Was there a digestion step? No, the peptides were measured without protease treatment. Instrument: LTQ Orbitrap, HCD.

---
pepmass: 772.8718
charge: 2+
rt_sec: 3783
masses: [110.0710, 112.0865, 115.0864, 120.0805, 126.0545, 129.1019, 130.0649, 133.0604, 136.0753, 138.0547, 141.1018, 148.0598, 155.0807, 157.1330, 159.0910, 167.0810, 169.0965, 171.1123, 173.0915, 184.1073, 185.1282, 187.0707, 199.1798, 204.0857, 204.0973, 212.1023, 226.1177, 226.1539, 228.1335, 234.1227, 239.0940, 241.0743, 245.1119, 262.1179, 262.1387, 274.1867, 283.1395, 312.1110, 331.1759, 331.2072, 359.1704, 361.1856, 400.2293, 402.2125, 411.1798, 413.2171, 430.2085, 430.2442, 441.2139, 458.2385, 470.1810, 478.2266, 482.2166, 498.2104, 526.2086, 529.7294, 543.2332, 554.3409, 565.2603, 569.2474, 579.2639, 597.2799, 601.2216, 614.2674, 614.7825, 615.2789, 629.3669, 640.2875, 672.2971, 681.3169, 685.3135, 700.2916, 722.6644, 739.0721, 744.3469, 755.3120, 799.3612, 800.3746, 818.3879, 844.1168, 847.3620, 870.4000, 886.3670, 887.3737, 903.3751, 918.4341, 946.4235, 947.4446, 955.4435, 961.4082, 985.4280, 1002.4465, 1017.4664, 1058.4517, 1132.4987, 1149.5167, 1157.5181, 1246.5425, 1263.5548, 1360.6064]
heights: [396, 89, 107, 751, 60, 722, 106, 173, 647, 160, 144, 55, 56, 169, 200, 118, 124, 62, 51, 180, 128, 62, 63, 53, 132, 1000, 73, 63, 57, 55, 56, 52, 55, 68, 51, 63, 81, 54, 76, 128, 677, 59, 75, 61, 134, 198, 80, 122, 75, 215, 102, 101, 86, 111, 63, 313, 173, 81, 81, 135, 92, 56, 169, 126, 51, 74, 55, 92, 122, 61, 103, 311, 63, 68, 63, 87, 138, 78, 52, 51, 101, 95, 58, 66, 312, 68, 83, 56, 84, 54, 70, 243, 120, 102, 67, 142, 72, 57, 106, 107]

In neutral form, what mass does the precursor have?
Multiplying (m/z − 1.00728) by 2 gives a neutral mass of 1543.729 Da.

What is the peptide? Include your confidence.
IAPNFVMSAAHCVAN
Posterior probability: 0.99

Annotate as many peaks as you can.
110.07 Imm-H | 120.08 Imm-F | 133.06 y1 | 157.13 a2 | 185.13 b2 | 187.07 y2-NH3 | 204.10 y2 | 283.14 int APN | 312.11 int AHC | 359.17 int PNF | 361.19 int NFV | 411.18 int AHCV | 430.21 int APNF | 458.24 int PNFV | 526.21 y5-NH3 | 543.23 y5 | 614.27 y6 | 672.30 y13-NH3++ | 685.31 y7 | 755.31 y8-NH3 | 903.38 y9 | 985.43 y10-NH3 | 1002.45 y10 | 1132.50 y11-NH3 | 1149.52 y11 | 1246.54 y12-NH3 | 1263.55 y12 | 1360.61 y13

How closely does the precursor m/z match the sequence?
The calculated m/z equals 772.8711; accordingly, the error equals +1.0 ppm.